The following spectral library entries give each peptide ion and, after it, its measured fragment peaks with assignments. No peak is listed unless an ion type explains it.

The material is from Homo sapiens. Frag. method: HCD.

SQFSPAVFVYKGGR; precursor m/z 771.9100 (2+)
120.081 43 imm F
136.076 11 imm Y
141.102 2 int(PA-CO)
169.097 11 int(PA)
175.119 14 y1
185.092 2 int(SP)
188.102 4 a2
198.087 4 b2-H2O
199.071 10 b2-NH3
207.112 11 int(FS-CO)
216.097 100 b2
235.107 14 int(FS)
256.129 6 int(SPA)
268.165 8 int(PAV)
289.162 9 y3
292.164 2 int(YK)
345.154 4 b3-H2O
346.138 5 b3-NH3
355.197 2 int(SPAV)
363.165 23 b3
413.729 2 y7++
415.236 4 int(PAVF)
417.257 6 y4
432.188 5 b4-H2O
450.197 8 b4
463.265 4 y8++
498.782 2 y9++
514.300 2 int(PAVFV)
547.311 32 y10++
580.317 13 y5
590.826 8 y11++
664.362 4 y12++
679.387 15 y6
717.351 2 b7
826.454 37 y7
925.527 16 y8
996.562 10 y9
1076.585 5 y10-NH3
1093.613 92 y10
1180.646 33 y11
1327.715 31 y12
ID confidence: 0.99

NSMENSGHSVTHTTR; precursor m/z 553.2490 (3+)
110.072 17 imm H
174.087 44 a2
175.119 14 y1
202.082 43 b2
377.218 13 y3
469.743 18 y8++
514.273 23 y4
598.793 52 y11++
615.322 78 y5
654.309 45 y12-H2O++
663.314 41 y12++
663.812 53 y12++ isotope
714.386 51 y6
720.325 17 y13-NH3++
728.827 19 y13++
729.331 20 y13++ isotope
801.422 100 y7
ID confidence: 0.99

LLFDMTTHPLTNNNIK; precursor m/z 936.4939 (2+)
110.073 3 imm H
120.082 6 imm F
129.104 4 y1-H2O
130.087 6 y1-NH3
147.114 9 y1
199.182 26 a2
227.177 24 b2
229.095 4 int(NN)
239.115 3 int(TH)
260.200 5 y2
263.104 5 int(FD)
357.218 1 y3-NH3
374.245 7 b3
376.190 7 int(LFD)
394.144 4 int(FDM)
444.189 2 int(TNNN)
471.202 2 int(MTTH)
471.261 2 b4-H2O
488.287 6 y4
489.278 18 b4
507.231 2 int(LFDM)
525.794 4 y9++
576.318 1 y10++
576.820 1 y10++ isotope
585.302 2 b10++
602.330 6 y5
620.319 6 b5
626.836 5 y11++
654.323 5 int(PLTNNN)
683.854 1 b12-H2O++
686.356 2 y6-NH3
692.360 11 y12++
703.376 16 y6
721.362 2 b6
741.358 4 b13-NH3++
749.875 11 b13++
797.891 1 b14-H2O++
798.383 2 b14-NH3++
804.405 7 b7-H2O
806.898 5 b14++
814.401 3 y14-H2O++
816.462 7 y7
822.411 2 b7
823.410 29 y14++
863.436 2 b15++
879.957 6 y15++
895.497 5 y8-H2O
896.492 14 y8-NH3
913.517 100 y8
927.487 8 p-H2O++
927.983 17 p-NH3++
931.475 10 a8
941.466 11 b8-H2O
959.472 21 b8
1032.568 8 y9-H2O
1050.579 18 y9
1151.624 16 y10
1169.612 5 b10
1235.655 3 y11-NH3
1252.674 15 y11
1270.662 2 b11
1366.707 2 b12-H2O
1383.719 5 y12
1384.702 5 b12
1498.740 8 b13
1612.787 5 b14
ID confidence: 0.99

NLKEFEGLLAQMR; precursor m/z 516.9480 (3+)
101.072 3 imm Q
102.056 8 imm E
120.081 16 imm F
143.118 7 int(GL-CO)
157.134 7 int(LA-CO)
158.093 5 y1-NH3
171.113 3 int(GL)
175.119 15 y1
185.129 8 int(LA)
187.072 2 int(EG)
199.181 4 int(LL-CO)
200.104 5 int(AQ)
200.140 16 a2
227.175 1 int(LL)
228.135 5 b2
249.123 2 int(EF-CO)
253.132 2 y4++
259.108 2 int(EF-H2O)
277.118 1 int(EF)
289.133 7 y2-NH3
306.160 10 y2
309.674 8 y5++
313.188 2 int(LAQ)
339.203 2 b3-NH3
356.231 2 b3
409.706 3 b7++
416.207 2 y3-H2O
417.193 4 y3-NH3
434.219 33 y3
463.181 2 int(EFEG)
467.260 2 b4-H2O
468.247 2 b4-NH3
485.273 4 b4
488.229 5 y4-NH3
505.256 100 y4
534.257 2 int(KEFE)
618.341 70 y5
632.343 3 b5
661.353 4 y11++
731.424 4 y6
743.374 1 b6-H2O
761.387 2 b6
788.447 11 y7
800.398 5 b7-H2O
801.384 4 b7-NH3
818.406 26 b7
913.481 4 b8-H2O
914.471 3 b8-NH3
931.491 16 b8
1064.551 1 y9
ID confidence: 0.99